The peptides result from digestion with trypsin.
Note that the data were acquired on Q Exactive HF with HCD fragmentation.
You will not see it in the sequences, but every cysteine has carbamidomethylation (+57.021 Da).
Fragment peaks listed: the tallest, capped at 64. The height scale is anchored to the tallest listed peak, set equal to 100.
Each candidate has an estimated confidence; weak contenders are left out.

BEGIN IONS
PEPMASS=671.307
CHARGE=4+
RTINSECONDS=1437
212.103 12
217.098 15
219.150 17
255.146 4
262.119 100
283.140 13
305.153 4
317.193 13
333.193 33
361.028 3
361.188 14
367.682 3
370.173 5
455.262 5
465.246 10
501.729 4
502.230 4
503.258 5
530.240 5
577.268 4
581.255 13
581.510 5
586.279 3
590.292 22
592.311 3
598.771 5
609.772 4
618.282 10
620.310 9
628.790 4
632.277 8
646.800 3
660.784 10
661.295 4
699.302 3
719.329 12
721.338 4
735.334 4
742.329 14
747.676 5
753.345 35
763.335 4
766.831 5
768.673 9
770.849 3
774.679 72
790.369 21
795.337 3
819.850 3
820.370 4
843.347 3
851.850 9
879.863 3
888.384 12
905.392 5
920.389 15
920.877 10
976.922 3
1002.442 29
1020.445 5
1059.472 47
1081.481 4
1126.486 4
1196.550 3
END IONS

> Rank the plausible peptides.
GGFVPGGASLHNTM(+15.99)SGHGPDAESGEAAR
Assignment confidence: firm

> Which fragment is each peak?
317.19 is y3, 503.26 is y5, 590.29 is y6, 719.33 is y7, 790.37 is y8, 905.39 is y9, 1002.44 is y10, 501.73 is y10(2+), 1059.47 is y11, 530.24 is y11(2+), 598.77 is y12(2+), 851.85 is y17(2+), 920.39 is y18(2+), 976.92 is y19(2+), 1020.45 is y20(2+), 742.33 is y23(3+), 774.68 is y24(3+), 262.12 is b3, 361.19 is b4, 618.28 is y13-H2O(2+), 843.35 is y17-NH3(2+), 888.38 is y18-CH4SO(2+), 735.33 is b16-NH3(2+), 1081.48 is b23-H2O(2+), 333.19 is a4, 212.10 is internal PGG, 283.14 is internal PGGA, 370.17 is internal PGGAS, 502.23 is y10(2+) iso1

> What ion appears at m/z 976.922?
That's y19(2+) at m/z 976.922, in other words the last 19 residues (LHNTMSGHGPDAESGEAAR), charge 2+.